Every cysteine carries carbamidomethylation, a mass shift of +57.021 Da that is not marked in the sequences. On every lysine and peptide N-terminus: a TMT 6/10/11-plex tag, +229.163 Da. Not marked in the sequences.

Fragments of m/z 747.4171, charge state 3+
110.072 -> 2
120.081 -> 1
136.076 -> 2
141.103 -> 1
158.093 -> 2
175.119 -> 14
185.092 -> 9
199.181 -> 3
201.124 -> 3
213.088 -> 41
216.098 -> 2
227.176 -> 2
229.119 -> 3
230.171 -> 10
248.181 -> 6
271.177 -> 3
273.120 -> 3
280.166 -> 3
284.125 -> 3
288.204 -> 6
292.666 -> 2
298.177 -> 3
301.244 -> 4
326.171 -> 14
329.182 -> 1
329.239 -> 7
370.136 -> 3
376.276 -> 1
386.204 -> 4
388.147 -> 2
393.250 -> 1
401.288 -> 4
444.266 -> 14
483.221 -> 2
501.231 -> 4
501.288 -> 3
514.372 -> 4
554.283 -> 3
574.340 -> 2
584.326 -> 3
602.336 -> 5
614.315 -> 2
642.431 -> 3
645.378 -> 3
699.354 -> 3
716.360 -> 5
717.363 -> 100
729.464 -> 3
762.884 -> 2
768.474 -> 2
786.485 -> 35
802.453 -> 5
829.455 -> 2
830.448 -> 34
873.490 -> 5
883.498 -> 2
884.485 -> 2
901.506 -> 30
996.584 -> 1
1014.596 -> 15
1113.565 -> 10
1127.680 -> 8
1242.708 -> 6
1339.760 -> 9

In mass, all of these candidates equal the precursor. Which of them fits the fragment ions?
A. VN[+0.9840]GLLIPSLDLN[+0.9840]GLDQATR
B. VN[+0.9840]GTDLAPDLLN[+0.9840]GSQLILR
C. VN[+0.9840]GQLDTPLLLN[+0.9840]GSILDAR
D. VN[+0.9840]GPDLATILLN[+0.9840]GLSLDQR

B, which is VN[+0.9840]GTDLAPDLLN[+0.9840]GSQLILR. b and y ion matches: 4 for A, 17 for B, 4 for C and 5 for D.

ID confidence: 99%
Fragment annotation: 175.119 y1+, 288.204 y2+, 401.288 y3+, 514.372 y4+, 642.431 y5+, 729.464 y6+, 786.485 y7+, 1014.596 y9+, 1127.680 y10+, 1242.708 y11+, 329.239 b1+, 444.266 b2+, 501.288 b3+, 602.336 b4+, 717.363 b5+, 830.448 b6+, 1113.565 b9+, 158.093 y1-NH3+, 271.177 y2-NH3+, 768.474 y7-H2O+, 996.584 y9-H2O+, 584.326 b4-H2O+, 699.354 b5-H2O+, 301.244 a1+, 574.340 a4+, 802.453 a6+, 185.092 int(PD-CO), 199.181 int(LL-CO), 201.124 int(DL-CO), 213.088 int(PD), 216.098 int(SQ), 227.176 int(LL), 229.119 int(DL), 273.120 int(GSQ), 284.125 int(APD), 326.171 int(PDL), 329.182 int(SQL), 386.204 int(GSQL), 388.147 int(N[+0.9840]GSQ), 554.283 int(PDLLN[+0.9840]), 230.171 cleaved tag